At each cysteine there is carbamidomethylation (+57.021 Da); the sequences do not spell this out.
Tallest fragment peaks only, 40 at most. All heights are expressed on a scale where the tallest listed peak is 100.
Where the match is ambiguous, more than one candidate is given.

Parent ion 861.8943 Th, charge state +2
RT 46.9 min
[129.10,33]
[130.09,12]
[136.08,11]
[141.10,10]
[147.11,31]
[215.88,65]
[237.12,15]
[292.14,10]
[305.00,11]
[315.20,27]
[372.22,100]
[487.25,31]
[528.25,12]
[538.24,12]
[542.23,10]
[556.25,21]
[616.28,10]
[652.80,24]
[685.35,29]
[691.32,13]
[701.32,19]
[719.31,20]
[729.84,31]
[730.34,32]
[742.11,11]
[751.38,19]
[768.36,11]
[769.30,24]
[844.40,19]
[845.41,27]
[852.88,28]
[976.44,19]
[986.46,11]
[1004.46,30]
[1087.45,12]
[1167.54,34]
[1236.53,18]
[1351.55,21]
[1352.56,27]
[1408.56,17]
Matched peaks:
147.11	y1 +K
315.20	y3 +PA
372.22	y4 +G
487.25	y5 +N[+0.9840]
616.28	y6 +E
1004.46	y10
1167.54	y11 +Y
652.80	y12++ +H
701.32	y13++ +P
729.84	y14++ +G
556.25	b5
719.31	b6 +Y
976.44	b9 +SGI
1236.53	b11 +ME
1351.55	b12 +N[+0.9840]
1408.56	b13 +G
129.10	y1-H2O
130.09	y1-NH3
986.46	y10-H2O
538.24	b5-H2O
237.12	a2
691.32	a6
852.88	p-H2O++
292.14	GPH internal
542.23	PHYSG internal
136.08	Y immonium
730.34	y14++ 13C
1352.56	b12 13C
Putative peptide: TYGPHYSGIMEN[+0.9840]GPAK (99%)
Molecular formula: C76H111N19O25S
Calculated mass: 1721.7719 Da
Precursor error: +1.2 ppm
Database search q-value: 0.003
Observed mass: 1721.774 Da

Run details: enzyme=trypsin. Which instrument and fragmentation? Q Exactive HF-X and HCD.